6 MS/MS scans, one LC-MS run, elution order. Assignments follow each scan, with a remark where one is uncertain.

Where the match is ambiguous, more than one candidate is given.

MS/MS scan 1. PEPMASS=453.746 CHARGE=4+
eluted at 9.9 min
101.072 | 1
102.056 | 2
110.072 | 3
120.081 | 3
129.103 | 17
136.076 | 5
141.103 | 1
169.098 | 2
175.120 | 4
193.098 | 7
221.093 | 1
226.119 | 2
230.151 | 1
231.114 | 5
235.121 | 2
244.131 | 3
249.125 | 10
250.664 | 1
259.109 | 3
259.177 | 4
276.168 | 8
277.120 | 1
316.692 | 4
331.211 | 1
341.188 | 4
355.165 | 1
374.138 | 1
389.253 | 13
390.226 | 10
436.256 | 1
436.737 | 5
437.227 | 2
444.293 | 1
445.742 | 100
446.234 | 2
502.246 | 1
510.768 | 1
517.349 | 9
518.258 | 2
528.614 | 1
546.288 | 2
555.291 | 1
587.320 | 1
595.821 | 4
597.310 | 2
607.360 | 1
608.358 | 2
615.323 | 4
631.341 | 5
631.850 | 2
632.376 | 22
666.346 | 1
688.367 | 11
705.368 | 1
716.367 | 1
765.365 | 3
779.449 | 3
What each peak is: imm H at 110.072; y1-H2O at 129.103; b2 at 230.151; y3 at 341.188; y5 at 555.291; y13-NH3 2+ at 666.346; y7 at 765.365
Suggested sequence: TKPHVNVGTIGH[Oxidation]VDHGK
Match confidence: 25%
Also possible: TKPH[Oxidation]VNVGTIGHVDHGK - 10%

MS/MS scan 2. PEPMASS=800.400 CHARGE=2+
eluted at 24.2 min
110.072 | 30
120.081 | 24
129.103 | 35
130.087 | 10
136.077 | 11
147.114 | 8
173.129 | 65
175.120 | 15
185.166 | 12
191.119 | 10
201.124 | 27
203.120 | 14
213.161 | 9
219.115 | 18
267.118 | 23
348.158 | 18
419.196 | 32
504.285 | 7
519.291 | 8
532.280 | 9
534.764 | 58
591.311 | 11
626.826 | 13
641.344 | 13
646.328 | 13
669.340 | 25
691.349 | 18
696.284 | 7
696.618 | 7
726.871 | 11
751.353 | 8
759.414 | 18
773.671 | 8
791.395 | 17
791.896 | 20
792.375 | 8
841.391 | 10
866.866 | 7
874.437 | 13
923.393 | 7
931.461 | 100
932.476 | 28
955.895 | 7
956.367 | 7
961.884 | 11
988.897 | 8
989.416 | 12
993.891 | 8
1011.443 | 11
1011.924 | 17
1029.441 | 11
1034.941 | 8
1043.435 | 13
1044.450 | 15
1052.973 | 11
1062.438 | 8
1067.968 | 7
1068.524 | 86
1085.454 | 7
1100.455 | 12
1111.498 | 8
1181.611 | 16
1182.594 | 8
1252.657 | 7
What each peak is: imm H at 110.072; imm F at 120.081; internal-LS-CO at 173.129; y1 at 175.120; a2 at 191.119; internal-LS at 201.124; b2 at 219.115; b3 at 348.158; b4 at 419.196; a5 at 504.285; b5 at 532.280; y9 2+ at 534.764; y10 2+ at 591.311; y11 2+ at 626.826; a6 at 641.344; y5 at 646.328; b6 at 669.340; y12 2+ at 691.349; y13 2+ at 726.871; y6 at 759.414; precursor-H2O 2+ at 791.395; precursor-NH3 2+ at 791.896; b8 at 841.391; y7 at 874.437; y8 at 931.461; y9 at 1068.524; y10 at 1181.611; y11 at 1252.657
Suggested sequence: FAEALHGDLSQQQR
Match confidence: 99%
Also possible: -

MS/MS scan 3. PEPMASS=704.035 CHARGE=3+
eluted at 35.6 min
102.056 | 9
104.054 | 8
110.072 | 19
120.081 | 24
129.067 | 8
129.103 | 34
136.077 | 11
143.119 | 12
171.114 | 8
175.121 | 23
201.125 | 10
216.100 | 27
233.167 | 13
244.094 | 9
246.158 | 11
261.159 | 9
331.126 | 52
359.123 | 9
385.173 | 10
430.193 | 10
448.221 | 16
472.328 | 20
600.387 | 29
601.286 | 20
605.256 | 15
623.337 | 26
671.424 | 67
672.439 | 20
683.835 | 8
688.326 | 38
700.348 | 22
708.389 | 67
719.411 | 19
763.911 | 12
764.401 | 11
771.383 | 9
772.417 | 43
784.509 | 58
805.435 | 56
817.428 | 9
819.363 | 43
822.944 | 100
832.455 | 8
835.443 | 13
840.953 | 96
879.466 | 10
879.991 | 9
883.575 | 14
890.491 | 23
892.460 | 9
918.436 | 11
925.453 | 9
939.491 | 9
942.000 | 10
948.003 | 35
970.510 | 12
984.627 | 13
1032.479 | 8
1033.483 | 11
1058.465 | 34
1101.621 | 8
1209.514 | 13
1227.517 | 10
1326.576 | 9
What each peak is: internal-AG at 129.067; internal-VA-CO at 143.119; internal-VA at 171.114; y1 at 175.121; internal-TV at 201.125; b2 at 216.100; b3 at 331.126; b4 at 430.193; y4 at 472.328; y5 at 600.387; y6 at 671.424; y7 at 784.509; y16 2+ at 805.435; y17 2+ at 840.953; y8 at 883.575; y18 2+ at 890.491; y19-NH3 2+ at 939.491; y19 2+ at 948.003; y9 at 984.627; b13-H2O at 1209.514; b13 at 1227.517; b14 at 1326.576
Suggested sequence: TNDVAGDGTTTATVLAQAIIR with a sodium ion in place of a proton (+21.982 Da); the site is not settled
Match confidence: 90%
Also possible: -

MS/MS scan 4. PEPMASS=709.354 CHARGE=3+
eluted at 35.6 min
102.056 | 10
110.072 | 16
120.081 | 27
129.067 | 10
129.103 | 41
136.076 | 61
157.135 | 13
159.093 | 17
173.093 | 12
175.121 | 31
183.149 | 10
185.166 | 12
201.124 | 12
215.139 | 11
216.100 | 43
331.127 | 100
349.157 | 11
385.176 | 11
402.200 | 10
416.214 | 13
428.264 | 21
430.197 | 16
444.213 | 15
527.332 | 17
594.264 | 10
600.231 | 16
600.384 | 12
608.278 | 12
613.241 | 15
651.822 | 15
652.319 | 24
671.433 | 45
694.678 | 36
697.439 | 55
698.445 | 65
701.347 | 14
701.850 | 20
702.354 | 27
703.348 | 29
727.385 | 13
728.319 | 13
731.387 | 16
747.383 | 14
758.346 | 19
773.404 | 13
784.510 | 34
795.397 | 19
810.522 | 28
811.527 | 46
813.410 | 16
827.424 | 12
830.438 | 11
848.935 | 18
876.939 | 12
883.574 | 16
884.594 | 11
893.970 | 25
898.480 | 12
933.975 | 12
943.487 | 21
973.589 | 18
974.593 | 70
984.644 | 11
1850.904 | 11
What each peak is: y1 at 175.121; b2 at 216.100; b3 at 331.127; a4 at 402.200; b4 at 430.197; y5 at 600.384; y6 at 671.433; precursor-H2O 3+ at 703.348; y7 at 784.510; y16 2+ at 813.410; y17 2+ at 848.935; y8 at 883.574; y18 2+ at 898.480; y9 at 984.644
Suggested sequence: TNDVAGDGTTTATVLAQAIIR with a calcium ion in place of two protons (+37.947 Da); the site is not settled
Match confidence: 40%
Also possible: -

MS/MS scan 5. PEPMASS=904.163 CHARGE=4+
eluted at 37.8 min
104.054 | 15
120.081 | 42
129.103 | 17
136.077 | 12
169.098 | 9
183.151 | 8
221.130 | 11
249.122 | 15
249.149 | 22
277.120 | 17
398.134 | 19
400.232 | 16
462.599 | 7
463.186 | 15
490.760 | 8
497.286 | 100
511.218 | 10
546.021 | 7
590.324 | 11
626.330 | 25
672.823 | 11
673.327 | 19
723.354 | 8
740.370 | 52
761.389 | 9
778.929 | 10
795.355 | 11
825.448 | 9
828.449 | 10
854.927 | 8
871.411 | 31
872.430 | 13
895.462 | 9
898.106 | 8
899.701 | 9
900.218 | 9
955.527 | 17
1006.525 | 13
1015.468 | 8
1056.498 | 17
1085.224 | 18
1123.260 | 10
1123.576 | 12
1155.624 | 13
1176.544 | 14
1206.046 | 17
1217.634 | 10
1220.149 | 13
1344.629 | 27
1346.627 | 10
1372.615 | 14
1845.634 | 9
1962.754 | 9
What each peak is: imm M at 104.054; imm F at 120.081; y5 2+ at 249.149; b4-H2O at 398.134; y4 at 400.232; y5 at 497.286; b5-H2O at 511.218; y6 at 626.330; y7-NH3 at 723.354; y7 at 740.370; y8 at 871.411; y10 at 1056.498; b21 2+ at 1206.046
Suggested sequence: EGNDLWN[Deamidated]EMKESGVIDKM[Oxidation]SMVFGQMNEPPGAR
Match confidence: 30%
Also possible: EGNDLWNEMKESGVIDKMSM[Oxidation]VFGQMNEPPGAR via the M+1 peak - 15%; EGNDLWNEMKESGVIDKM[Oxidation]SMVFGQMNEPPGAR via the M+1 peak - 10%

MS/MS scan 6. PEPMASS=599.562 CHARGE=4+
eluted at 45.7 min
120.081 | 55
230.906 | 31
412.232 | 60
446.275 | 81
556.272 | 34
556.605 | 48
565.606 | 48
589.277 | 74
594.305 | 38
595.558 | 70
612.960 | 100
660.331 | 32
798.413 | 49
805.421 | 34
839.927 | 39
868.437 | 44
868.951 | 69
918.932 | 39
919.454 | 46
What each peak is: imm F at 120.081; b4 at 412.232; y4 at 446.275; y16 2+ at 839.927; y8 at 868.437; b18 2+ at 918.932
Suggested sequence: RTPGFTGADLANLVNEAALLSAR with a potassium ion in place of a proton (+37.956 Da) (unlocalised)
Match confidence: 40%
Also possible: -

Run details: organism=Acididesulfobacillus acetoxydans. Recorded for this sample: strain: DSM 29876; material: cells; medium: anoxic basal medium with glycerol and yeast extract; time: mid-exponential phase; treatment: nitrate as electron acceptor (20 mM nitrate). Digestion: trypsin. Fragmentation by HCD; spectra measured on Orbitrap Exploris 480.